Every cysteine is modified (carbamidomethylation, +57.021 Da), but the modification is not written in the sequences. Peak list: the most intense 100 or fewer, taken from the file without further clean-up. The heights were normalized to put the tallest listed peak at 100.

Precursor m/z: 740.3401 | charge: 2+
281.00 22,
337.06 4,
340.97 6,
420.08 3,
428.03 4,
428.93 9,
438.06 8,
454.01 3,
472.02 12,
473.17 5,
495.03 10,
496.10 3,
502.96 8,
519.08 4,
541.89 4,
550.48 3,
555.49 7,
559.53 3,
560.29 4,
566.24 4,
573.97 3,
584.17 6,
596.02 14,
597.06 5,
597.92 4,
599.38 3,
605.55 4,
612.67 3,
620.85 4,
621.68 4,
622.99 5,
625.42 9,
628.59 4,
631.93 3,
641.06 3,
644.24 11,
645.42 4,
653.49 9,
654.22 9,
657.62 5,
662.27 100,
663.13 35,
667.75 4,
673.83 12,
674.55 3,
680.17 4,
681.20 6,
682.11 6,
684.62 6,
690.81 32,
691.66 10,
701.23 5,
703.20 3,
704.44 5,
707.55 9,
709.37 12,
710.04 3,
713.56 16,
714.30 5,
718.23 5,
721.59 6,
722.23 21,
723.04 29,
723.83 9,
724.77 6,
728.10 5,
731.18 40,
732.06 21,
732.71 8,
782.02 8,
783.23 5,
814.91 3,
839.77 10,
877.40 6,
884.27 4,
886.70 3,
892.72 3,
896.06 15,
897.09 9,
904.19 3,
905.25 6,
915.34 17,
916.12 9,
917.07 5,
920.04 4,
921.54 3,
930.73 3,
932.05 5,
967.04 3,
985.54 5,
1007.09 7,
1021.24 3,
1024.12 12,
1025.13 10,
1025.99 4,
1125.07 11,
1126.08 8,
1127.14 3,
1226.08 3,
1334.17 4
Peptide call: VGPTTQNWTGCMK, probability 99%
PTMs: only the fixed ones | Molecular formula: C62H98N18O20S2 | Mass error: +0.7 ppm | Matched intensity: 35% | Bond coverage: 8 of 12 | Precursor neutral mass: 1478.666 Da | Order not fixed by the main ion series: P3-T4, G10-K13
Assignments: y4 495.03 | y5 596.02 | y6 782.02 | y7 896.06 | y8 1024.12 | y9 1125.07 | y11^2+ 662.27 | y12^2+ 690.81 | b6 584.17 | b8 884.27 | b4-18 337.06 | b7-18 680.17 | a5 428.03 | y3 or b5-18 438.06 | p-18^2+ 731.18 | y4 isotope 496.10 | y5 isotope 597.06 | y7 isotope 897.09 | y9 isotope 1126.08

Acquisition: Protein cleavage by trypsin. Fragmentation technique: CID. MS2 resolution: low (0.5 m/z tolerance).